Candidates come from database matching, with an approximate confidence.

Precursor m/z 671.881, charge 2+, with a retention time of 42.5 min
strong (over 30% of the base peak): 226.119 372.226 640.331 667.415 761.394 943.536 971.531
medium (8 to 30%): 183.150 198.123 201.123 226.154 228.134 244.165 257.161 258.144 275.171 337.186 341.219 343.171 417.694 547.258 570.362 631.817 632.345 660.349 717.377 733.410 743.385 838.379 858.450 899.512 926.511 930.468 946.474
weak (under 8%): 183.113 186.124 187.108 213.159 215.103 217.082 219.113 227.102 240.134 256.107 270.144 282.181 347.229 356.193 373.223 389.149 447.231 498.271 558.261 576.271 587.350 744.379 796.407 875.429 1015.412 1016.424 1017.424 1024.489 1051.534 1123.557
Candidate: RADGFLTPLPQK
Estimated confidence: firm, 99%
Close rivals: none close
Modifications: none
Formula: C61H99N17O17
Theoretical neutral mass: 1341.7405 Da
Matched intensity: 39%
Cleavages seen: 7 of 11
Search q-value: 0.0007
Protein: Alanine--tRNA ligase (LMXM_22_1540, E9AVY6)
Organism: Leishmania mexicana
Residues whose order the peaks leave open: R1-D3, G4-F5, Q11-K12
Peak labels: 275.171 y2, 372.226 y3, 343.171 b3, 547.258 b5, 660.349 b6, 761.394 b7, 858.450 b8, 971.531 b9, 257.161 y2-H2O, 258.144 y2-NH3, 743.385 b7-H2O, 744.379 b7-NH3, 943.536 a9

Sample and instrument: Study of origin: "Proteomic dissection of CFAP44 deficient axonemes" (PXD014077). Organism of origin: Leishmania mexicana MHOM/GT/2001/U1103. Sample conditions: strain: MHOM/GT/2001/U1103 Cas9 T7; material: flagellar skeletons (axonemes) of promastigotes; genotype: parental (Cas9 T7); extract: detergent- and salt-insoluble flagellar skeleton fraction. Protein digestion was performed with trypsin. Instrument: Q Exactive; fragmentation: HCD.